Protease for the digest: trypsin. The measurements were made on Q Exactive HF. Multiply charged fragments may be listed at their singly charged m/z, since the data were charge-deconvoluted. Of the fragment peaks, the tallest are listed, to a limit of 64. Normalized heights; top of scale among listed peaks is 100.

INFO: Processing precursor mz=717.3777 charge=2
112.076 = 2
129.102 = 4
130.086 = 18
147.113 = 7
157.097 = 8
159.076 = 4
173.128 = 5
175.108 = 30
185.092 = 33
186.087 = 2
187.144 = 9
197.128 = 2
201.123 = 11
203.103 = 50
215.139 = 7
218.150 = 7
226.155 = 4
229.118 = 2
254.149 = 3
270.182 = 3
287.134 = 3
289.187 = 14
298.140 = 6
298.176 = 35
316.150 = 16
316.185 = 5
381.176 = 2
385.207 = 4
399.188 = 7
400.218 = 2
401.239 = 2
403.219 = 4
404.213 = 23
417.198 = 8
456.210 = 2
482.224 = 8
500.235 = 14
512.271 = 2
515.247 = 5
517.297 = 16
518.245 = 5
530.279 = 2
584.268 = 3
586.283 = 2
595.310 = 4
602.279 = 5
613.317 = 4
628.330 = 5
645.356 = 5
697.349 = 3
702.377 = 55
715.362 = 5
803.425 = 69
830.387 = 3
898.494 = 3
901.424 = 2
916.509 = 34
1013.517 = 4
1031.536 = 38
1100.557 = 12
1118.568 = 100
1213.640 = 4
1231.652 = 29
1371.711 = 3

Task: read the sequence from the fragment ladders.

Precursor (2+) at m/z 717.3777: neutral mass 1432.741 Da.

Reading from the C-terminal end, the y series starts at water plus a proton (19.018):
y1 147.113: +128.095 = K
y2 218.150: +71.037 = A
y3 289.187: +71.037 = A
y4 404.213: +115.026 = D
y5 517.297: +113.084 = L/I
y6 645.356: +128.059 = Q
y7 702.377: +57.021 = G
y8 803.425: +101.048 = T
y9 916.509: +113.084 = L/I
y10 1031.536: +115.027 = D
y11 1118.568: +87.032 = S
y12 1231.652: +113.084 = L/I
Step from the last y ion to MH+: 202.10 = maybe A + M, or C + V, or T + T; order not shown

b ions, from the N-terminus, starting at a proton (1.007):
b2 203.103: +202.096 = maybe A + M, or C + V, or T + T; order not shown
b3 316.185: +113.082 = L/I
b4 403.219: +87.034 = S
b5 518.245: +115.026 = D

Sequence with mass gaps: [gap 202.096]LSDLTGQLDAAK. I and L are not distinguished.

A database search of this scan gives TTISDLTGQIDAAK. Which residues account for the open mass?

Gap 202.096 -> TT (202.095)
The whole peptide comes to 1432.741 Da, against 1432.741 measured.

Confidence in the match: near certain, 99%
Peak assignments: y1-H2O = 129.102 | y1-NH3 = 130.086 | y1 = 147.113 | int(TG) = 159.076 | a2 = 175.108 | b2-H2O = 185.092 | int(GQ) = 186.087 | int(TI-CO) = 187.144 | int(TI-H2O) = 197.128 | y2-NH3 = 201.123 | b2 = 203.103 | int(TI) = 215.139 | y2 = 218.150 | int(DL) = 229.118 | int(TGQ) = 287.134 | y3 = 289.187 | int(ISD-H2O) = 298.140 | b3-H2O = 298.176 | int(ISD) = 316.150 | b3 = 316.185 | b4-H2O = 385.207 | int(LTGQ) = 400.218 | b4 = 403.219 | y4 = 404.213 | int(TISD) = 417.198 | b5-H2O = 500.235 | y5 = 517.297 | b5 = 518.245 | b6-H2O = 613.317 | y6-NH3 = 628.330 | y6 = 645.356 | y7 = 702.377 | y8 = 803.425 | y9-H2O = 898.494 | y9 = 916.509 | b10-NH3 = 1013.517 | y10 = 1031.536 | y11-H2O = 1100.557 | y11 = 1118.568 | y12-H2O = 1213.640 | y12 = 1231.652